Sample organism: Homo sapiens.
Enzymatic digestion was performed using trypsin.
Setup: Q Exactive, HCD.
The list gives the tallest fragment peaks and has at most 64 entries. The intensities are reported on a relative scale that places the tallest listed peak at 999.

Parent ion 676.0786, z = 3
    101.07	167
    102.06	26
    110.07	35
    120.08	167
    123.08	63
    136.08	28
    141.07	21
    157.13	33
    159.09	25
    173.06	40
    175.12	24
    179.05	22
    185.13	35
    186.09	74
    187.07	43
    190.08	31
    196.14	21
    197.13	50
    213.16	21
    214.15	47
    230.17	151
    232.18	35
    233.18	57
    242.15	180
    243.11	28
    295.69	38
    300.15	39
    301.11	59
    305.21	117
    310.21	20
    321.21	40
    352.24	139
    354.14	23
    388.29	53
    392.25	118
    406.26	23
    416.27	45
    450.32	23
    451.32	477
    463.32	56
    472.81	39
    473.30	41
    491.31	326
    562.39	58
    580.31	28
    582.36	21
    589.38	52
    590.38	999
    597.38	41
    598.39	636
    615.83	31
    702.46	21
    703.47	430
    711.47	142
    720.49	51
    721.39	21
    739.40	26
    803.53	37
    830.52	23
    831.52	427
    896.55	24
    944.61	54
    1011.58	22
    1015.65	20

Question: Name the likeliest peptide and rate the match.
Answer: [+304.2071]-SVVLQLADGQIFK[+304.2071]
Estimated confidence: 0.99

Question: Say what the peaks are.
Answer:
m/z 451.32: y1
m/z 598.39: y2
m/z 711.47: y3
m/z 896.55: y5
m/z 1011.58: y6
m/z 392.25: b1
m/z 491.31: b2
m/z 590.38: b3
m/z 703.47: b4
m/z 831.52: b5
m/z 944.61: b6
m/z 1015.65: b7
m/z 473.30: b2-H2O
m/z 463.32: a2
m/z 562.39: a3
m/z 803.53: a5
m/z 157.13: int(LA-CO)
m/z 173.06: int(DG)
m/z 185.13: int(LA)
m/z 186.09: int(GQ)
m/z 187.07: int(AD)
m/z 213.16: int(VL)
m/z 214.15: int(LQ-CO)
m/z 242.15: int(LQ)
m/z 300.15: int(LAD)
m/z 301.11: int(DGQ)
m/z 101.07: imm(Q)
m/z 120.08: imm(F)
m/z 305.21: tag ion

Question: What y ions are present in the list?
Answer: y1, y2, y3, y5 and y6.

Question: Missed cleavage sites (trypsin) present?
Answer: No site was missed.

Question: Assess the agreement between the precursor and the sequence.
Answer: Since the calculated m/z is 676.0779, the error works out to +1.0 ppm.

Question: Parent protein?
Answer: Elongator complex protein 1 (ELP1, O95163), residues 568 to 580.